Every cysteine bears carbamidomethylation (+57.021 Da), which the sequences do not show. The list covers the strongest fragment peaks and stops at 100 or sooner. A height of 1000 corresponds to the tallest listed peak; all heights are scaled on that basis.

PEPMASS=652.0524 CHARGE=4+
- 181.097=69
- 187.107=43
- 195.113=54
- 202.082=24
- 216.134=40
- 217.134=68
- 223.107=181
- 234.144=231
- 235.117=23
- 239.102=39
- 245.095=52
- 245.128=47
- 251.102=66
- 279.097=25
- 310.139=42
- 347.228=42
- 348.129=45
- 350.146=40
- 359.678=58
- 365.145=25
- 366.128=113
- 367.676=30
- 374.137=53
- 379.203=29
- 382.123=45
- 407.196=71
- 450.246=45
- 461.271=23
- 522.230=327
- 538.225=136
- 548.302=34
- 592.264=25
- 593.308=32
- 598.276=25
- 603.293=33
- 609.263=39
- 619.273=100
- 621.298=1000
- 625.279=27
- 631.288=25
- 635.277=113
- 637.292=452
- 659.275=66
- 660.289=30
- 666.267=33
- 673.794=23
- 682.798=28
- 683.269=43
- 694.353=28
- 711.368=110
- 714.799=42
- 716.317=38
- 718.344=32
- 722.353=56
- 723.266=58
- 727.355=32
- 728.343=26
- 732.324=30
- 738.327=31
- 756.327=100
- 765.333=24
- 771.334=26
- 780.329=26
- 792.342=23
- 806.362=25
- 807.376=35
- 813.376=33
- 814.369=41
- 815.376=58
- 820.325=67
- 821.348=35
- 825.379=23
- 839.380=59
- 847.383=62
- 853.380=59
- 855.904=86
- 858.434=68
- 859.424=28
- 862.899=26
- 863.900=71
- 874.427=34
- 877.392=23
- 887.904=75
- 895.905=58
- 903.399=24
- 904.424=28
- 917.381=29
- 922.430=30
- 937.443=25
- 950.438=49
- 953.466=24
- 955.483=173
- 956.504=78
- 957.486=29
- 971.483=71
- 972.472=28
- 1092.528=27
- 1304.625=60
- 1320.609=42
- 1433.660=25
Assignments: 234.144 y2 +SK, 347.228 y3 +I, 461.271 y4 +N, 548.302 y5 +S, 711.368 y6 +Y, 858.434 y7 +F, 955.483 y8 +P, 1304.625 y11 +PDH, 1433.660 y12 +E, 847.383 y14++ +PM[Dioxidation], 895.905 y15++ +P, 522.230 b4, 621.298 b5 +V, 718.344 b6 +P, 359.678 b6++, 216.134 y2-H2O, 603.293 b5-H2O, 379.203 a3, 350.146 internal-PDH, 365.145 internal-YSN, 366.128 internal-SYD, 609.263 internal-PFYSN, 722.353 internal-PFYSNI
Best candidate: RSYDVPPPPM[Dioxidation]EPDHPFYSNISK
How sure: 90%
Alternatives: none
PTMs: dioxidation on M10
Share of listed intensity explained: 41%
Cleavages seen: 14 of 21
Precursor neutral mass: 2604.180 Da
Residues the ladder does not order: R1-D4, P9-M10, P12-H14, S21-K22

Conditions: Sampled organism(s): Homo sapiens. Recorded for this sample: strain: A549; material: cells; extract: PGAM1 immunoprecipitate, in-gel digest. Digestion: trypsin. Spectra from Q Exactive HF, fragmentation method HCD.